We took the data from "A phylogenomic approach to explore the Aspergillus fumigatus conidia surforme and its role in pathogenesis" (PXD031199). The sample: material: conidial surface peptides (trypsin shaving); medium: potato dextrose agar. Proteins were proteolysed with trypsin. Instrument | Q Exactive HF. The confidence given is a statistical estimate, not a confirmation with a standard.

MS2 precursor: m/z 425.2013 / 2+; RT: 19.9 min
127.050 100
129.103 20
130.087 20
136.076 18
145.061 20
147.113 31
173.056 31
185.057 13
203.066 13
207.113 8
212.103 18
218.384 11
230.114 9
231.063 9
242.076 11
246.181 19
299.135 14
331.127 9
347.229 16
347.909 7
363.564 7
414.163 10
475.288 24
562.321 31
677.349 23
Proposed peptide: GDDSGATVK [99%]
Chemical formula: C33H56N10O16
Error: +0.6 ppm
Explained intensity: 62%
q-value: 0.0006
Fragment matches:
y1-H2O: 129.10
y1-NH3: 130.09
a2: 145.06
y1: 147.11
b2: 173.06
int DS-H2O: 185.06
int DS: 203.07
int GAT-H2O: 212.10
int GAT: 230.11
int DD: 231.06
y2: 246.18
int DSGA: 331.13
y3: 347.23
y5: 475.29
y6: 562.32
y7: 677.35